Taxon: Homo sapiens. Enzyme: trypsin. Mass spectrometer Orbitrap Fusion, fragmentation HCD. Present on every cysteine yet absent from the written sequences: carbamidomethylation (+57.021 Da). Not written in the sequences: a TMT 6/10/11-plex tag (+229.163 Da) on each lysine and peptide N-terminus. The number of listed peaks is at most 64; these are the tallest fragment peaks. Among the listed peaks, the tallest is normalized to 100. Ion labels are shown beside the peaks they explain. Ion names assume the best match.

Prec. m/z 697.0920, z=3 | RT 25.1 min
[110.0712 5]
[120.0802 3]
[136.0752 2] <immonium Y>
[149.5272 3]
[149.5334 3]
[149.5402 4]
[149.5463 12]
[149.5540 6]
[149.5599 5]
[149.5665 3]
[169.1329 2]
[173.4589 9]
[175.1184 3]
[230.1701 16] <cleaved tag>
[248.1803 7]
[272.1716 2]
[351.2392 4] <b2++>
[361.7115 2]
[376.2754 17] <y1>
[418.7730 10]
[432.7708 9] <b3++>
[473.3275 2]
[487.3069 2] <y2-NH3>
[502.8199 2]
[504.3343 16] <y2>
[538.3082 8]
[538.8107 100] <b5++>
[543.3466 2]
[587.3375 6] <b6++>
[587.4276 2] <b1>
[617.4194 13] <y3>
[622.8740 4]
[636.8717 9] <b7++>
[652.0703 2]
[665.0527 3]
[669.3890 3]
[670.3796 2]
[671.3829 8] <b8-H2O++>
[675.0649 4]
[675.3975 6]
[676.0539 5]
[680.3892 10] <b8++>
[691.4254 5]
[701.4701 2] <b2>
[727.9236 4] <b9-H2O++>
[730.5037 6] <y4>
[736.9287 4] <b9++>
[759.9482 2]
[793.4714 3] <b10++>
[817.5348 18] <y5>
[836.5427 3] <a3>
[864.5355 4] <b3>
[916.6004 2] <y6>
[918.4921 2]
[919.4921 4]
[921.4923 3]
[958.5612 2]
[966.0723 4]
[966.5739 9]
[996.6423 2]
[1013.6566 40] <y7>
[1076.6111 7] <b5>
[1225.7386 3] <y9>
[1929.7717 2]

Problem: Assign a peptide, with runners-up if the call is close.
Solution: KNYPDPVSIIQK (99%)

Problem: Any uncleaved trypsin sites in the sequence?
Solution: Uncut after K1; total 1.